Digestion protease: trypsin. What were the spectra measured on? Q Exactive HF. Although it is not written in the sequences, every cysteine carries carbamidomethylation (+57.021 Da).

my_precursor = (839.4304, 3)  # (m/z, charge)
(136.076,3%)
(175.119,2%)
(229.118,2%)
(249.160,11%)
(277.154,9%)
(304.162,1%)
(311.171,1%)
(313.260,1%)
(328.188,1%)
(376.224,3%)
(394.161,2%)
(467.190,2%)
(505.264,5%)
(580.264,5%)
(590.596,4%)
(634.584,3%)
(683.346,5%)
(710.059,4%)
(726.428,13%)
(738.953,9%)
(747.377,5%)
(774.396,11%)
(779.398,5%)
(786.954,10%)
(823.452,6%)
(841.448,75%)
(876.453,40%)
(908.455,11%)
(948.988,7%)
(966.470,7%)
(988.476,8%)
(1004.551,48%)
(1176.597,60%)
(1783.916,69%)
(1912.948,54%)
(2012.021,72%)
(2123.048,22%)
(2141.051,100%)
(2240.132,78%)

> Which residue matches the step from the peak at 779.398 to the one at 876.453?
Spacing 97.055 -> proline (P), residue mass 97.053.

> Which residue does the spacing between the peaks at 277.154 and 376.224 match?
Gap: 99.070 | Match: valine (V) | Residue mass: 99.068

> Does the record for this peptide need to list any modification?
Yes. Modification entry: deamidation on N12.

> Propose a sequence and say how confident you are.
YLVEVEPARPAN[+0.9840]GDKPSASPVYR
P(correct): 0.95

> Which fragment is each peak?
{"y1 +R": 175.119, "y5^2+": 311.171, "y7 +SA": 779.398, "y8 +P": 876.453, "y9 +K": 1004.551, "y11 +GD": 1176.597, "y17": 1783.916, "y18 +E": 1912.948, "y19 +V": 2012.021, "y20 +E": 2141.051, "y21 +V": 2240.132, "y21^3+": 747.377, "b2 +YL": 277.154, "b3 +V": 376.224, "b4 +E": 505.264, "y20-18": 2123.048, "a2": 249.160, "int. VE": 229.118, "int. VEV": 328.188, "imm. Y": 136.076}